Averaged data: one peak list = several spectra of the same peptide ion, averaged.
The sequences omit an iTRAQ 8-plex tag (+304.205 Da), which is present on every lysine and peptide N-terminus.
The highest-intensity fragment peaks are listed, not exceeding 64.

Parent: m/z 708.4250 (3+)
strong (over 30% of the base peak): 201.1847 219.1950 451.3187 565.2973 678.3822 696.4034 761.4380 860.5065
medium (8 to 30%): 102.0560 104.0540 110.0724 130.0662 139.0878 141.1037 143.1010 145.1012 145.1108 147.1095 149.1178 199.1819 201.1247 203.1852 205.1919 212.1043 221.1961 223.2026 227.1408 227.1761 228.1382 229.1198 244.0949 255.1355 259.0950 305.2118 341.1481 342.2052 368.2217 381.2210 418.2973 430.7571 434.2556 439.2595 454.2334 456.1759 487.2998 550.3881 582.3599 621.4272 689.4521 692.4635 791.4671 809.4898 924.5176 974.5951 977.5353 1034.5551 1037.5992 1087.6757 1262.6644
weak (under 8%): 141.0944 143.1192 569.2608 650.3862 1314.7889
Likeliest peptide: LDIDVILLDLNMK (99%)
Modified residues: only the fixed ones
Molecular formula: C82[13C]14H167N21[15N]2O27S
Calculated mass: 2122.2533 Da
Intensity explained: 36%
Bond coverage: 9 of 12
Protein: Nitrate/nitrite response regulator protein NarP (narP, P31802)
Position in protein: 51-63
Taxon: Escherichia coli
Order taken from the database: D2-D4
Marked peaks: 451.3187 (y1 +K) | 582.3599 (y2 +M) | 696.4034 (y3 +N) | 809.4898 (y4 +L) | 924.5176 (y5 +D) | 1037.5992 (y6 +L) | 418.2973 (b1 +L) | 761.4380 (b4 +DID) | 860.5065 (b5 +V) | 1314.7889 (b9) | 791.4671 (y4-H2O) | 342.2052 (LLD internal) | 104.0540 (imm. M) | 305.2118 (tag ion)

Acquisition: The sample analysed here came from Escherichia coli. Frag. method: HCD.